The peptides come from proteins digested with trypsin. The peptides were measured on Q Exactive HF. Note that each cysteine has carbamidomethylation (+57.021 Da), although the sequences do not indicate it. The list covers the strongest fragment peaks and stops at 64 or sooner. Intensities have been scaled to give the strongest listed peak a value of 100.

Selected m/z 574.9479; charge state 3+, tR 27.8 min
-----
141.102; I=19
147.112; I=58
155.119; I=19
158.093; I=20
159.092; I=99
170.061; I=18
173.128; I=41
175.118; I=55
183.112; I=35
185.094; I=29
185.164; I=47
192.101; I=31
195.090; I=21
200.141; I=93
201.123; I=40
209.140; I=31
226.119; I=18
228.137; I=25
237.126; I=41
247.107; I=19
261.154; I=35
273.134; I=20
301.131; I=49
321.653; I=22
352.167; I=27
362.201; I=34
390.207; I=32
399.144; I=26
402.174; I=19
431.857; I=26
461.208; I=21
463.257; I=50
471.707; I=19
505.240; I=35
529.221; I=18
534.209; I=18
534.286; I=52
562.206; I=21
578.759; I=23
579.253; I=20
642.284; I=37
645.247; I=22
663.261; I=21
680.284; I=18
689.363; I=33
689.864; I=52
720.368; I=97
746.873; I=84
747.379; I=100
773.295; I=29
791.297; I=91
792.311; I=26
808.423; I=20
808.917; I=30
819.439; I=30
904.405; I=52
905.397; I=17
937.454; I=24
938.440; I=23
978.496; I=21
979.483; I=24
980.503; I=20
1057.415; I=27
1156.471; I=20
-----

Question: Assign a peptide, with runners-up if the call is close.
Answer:
1) CTHYTQIVWATTNK, secure, 99%

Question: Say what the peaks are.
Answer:
147.112,y(1)
159.092,Imm-W
261.154,y(2)
362.201,y(3)
399.144,b(3)
402.174,int(THY)
463.257,y(4)
534.209,a(4)
534.286,y(5)
562.206,b(4)
645.247,b(5)-H2O
663.261,b(5)
720.368,y(6)
773.295,b(6)-H2O
819.439,y(7)
904.405,b(7)

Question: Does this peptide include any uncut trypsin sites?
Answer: No, none.

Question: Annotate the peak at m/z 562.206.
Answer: m/z 562.206, ion b(4), the first 4 residues (CTHY), charge 1+.